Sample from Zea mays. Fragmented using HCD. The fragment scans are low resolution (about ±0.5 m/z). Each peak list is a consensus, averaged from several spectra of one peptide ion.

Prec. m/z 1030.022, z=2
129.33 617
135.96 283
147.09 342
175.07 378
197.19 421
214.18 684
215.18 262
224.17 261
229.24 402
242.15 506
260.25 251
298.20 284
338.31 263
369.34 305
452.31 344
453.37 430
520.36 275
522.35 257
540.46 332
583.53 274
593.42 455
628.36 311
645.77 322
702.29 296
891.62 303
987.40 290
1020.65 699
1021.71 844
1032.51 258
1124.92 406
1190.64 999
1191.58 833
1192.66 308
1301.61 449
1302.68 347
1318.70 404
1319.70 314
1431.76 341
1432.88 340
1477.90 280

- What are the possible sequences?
  QILDSALQGIEEQNMEIK, confident

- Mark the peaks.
  - 147.09: y1
- 214.18: a2
- 224.17: b2-H2O
- 242.15: b2
- 260.25: y2
- 338.31: b3-NH3
- 452.31: b4-H2O
- 520.36: y4
- 628.36: b6
- 891.62: y7
- 1020.65: y8
- 1190.64: y10
- 1191.58: y10 M+1
- 1318.70: y11
- 1319.70: y11 M+1
- 1431.76: y12
- 1432.88: y12 M+1

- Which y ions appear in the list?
  y1, y2, y4, y7, y8, y10, y11 and y12.

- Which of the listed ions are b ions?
  b2 and b6.

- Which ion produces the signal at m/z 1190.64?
  The peak at m/z 1190.64 belongs to y10, i.e. the last 10 residues (GIEEQNMEIK), charge 1+.

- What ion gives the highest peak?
  m/z 1190.64, ion y10, the last 10 residues (GIEEQNMEIK), charge 1+.